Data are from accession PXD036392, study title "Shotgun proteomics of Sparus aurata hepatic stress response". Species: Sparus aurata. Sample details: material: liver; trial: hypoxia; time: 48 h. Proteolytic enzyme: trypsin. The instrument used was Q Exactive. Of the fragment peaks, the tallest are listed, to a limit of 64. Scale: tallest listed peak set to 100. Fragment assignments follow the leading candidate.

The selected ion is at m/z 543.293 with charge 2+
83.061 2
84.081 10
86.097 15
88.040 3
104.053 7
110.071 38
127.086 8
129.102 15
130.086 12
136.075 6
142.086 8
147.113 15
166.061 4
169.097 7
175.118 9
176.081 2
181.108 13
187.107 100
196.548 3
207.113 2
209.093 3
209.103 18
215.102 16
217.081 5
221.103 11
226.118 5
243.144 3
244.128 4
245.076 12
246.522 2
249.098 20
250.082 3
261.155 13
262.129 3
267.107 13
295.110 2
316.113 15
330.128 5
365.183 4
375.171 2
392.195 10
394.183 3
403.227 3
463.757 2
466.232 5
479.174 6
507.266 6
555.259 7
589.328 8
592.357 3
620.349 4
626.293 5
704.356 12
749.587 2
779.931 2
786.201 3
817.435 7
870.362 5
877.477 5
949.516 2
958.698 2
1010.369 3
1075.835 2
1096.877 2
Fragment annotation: y1+ +K 147.113, y3+ +SM 365.183, y4+ +T 466.232, y8+ 877.477, b2+ +HA 209.103, b4+ +AN 394.183, b5+ +L 507.266, b6+ +L 620.349, y1-H2O+ 129.102, y1-NH3+ 130.086, b3-H2O+ 262.129, a2+ 181.108, a6+ 592.357, immonium K-NH3 84.081, immonium L/I 86.097, immonium M 104.053, immonium H 110.071
Sequences that fit:
1. HAANLLTSMK (99%)
Elemental formula: C46H80N14O14S
Backbone bonds with an ion: 6 of 9
Protein match: Cytochrome P450 3A (LOC115579252, A0A671TVE8)
Taxon: Sparus aurata
Observed mass: 1084.571 Da
Looks chimeric with: DVDEAYMNK (2+), giving b2+ 215.102, y2+ 261.155, b3+ 330.128, y3+ 392.195, y4+ 555.259, y5+ 626.293, y7+ 870.362